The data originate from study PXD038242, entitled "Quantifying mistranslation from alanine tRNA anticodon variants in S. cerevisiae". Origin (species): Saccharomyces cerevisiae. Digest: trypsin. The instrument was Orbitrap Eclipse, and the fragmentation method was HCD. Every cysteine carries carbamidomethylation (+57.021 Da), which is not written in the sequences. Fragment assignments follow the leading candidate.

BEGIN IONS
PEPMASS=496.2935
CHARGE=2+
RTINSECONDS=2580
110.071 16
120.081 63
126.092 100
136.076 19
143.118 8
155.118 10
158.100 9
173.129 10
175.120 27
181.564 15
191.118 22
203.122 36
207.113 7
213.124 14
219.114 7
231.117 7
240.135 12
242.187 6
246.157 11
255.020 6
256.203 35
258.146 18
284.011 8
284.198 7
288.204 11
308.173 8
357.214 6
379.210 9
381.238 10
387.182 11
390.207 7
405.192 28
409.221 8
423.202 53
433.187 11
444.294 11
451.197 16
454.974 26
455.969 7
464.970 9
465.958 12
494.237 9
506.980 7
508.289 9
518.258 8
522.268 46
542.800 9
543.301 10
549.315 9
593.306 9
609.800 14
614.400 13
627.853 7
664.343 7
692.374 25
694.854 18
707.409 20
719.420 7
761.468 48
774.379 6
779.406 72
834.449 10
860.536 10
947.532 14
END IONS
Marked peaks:
175.120	y1 +R
444.294	y3 +K(+42.01)V
614.400	y4 +K(+42.01)
761.468	y5 +F
381.238	y5++
860.536	y6 +V
231.117	b2 +MV
203.122	a2
120.081	Imm-F
126.092	Imm-K(ac)-NH3
143.118	Imm-K(ac)
Sequence: MVFK(+42.01)K(+42.01)VR
Conf.: 75%